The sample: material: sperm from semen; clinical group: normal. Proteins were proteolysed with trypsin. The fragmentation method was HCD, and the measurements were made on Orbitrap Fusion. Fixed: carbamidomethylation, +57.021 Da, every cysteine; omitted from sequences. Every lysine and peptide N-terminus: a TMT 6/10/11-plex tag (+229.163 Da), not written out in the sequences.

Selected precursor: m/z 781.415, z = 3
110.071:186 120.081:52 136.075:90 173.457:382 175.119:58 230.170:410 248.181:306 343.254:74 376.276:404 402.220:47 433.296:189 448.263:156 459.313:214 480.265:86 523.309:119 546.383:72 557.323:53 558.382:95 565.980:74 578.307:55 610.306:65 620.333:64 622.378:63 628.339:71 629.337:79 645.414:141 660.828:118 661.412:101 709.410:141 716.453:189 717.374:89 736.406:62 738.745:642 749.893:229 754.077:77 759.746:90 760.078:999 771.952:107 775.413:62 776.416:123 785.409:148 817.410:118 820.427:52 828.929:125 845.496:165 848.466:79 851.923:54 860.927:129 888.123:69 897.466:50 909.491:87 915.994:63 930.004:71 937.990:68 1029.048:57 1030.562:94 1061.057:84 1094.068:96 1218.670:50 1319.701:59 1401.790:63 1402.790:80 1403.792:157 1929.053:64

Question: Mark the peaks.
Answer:
* 376.28 = y1+
* 523.31 = y2+
* 622.38 = y3+
* 709.41 = y4+
* 909.49 = y6+
* 480.27 = b6++
* 610.31 = b8++
* 660.83 = b9++
* 717.37 = b10++
* 817.41 = b12++
* 860.93 = b13++
* 459.31 = y2-CH4SO+
* 558.38 = y3-CH4SO+
* 645.41 = y4-CH4SO+
* 716.45 = y5-CH4SO+
* 845.50 = y6-CH4SO+
* 1319.70 = y10-CH4SO+
* 851.92 = b13-H2O++
* 760.08 = parent-CH4SO+++
* 775.41 = parent-H2O+++
* 230.17 = intact tag

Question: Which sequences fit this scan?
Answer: TIRPM[Oxidation]DMETIEASVM[Oxidation]K [90%]; else TIRPMDM[Oxidation]ETIEASVM[Oxidation]K [5%]